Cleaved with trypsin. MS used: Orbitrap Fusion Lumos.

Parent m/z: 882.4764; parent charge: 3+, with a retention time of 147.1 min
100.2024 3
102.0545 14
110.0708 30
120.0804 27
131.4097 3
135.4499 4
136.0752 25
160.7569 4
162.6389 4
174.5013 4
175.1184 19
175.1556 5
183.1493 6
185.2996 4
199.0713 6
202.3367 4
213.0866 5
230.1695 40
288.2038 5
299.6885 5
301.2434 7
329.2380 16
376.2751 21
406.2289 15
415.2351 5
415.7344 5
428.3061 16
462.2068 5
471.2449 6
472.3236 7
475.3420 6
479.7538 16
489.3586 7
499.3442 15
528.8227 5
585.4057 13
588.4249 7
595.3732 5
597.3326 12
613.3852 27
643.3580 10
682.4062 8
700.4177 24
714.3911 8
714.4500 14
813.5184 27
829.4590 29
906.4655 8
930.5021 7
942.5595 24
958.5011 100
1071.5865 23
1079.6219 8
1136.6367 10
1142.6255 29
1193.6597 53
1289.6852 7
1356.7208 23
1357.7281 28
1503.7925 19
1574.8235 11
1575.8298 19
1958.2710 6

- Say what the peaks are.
  958.5011  b7
1193.6597  y11
230.1695  intact tag
110.0708  H immonium
829.4590  b6
1142.6255  b9
1357.7281  y12 M+1
120.0804  F immonium
613.3852  b4
813.5184  y7
136.0752  Y immonium
942.5595  y8
700.4177  b5
1071.5865  b8
1356.7208  y12
175.1184  y1
1503.7925  y13
1575.8298  y14 M+1
428.3061  b2
329.2380  b1
499.3442  b3
714.4500  y6
102.0545  E immonium
585.4057  y5
597.3326  y11^2+
1574.8235  y14
1136.6367  y10
682.4062  b5-18
1079.6219  y9
472.3236  y4
301.2434  a1
1289.6852  b10
930.5021  a7
471.2449  EVEL internal
595.3732  b4-18
288.2038  y2

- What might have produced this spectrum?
  [+229.1629]-VVANSEEIAFYGGHEVELALLR 0.99

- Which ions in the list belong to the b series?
  b1, b2, b3, b4, b5, b6, b7, b8, b9 and b10.

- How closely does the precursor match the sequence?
  With a calculated m/z of 882.4761, the error comes to +0.4 ppm.

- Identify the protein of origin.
  ATP binding cassette subfamily D member 1 (ABCD1, A0ABI7VXG5), residues 286 to 307.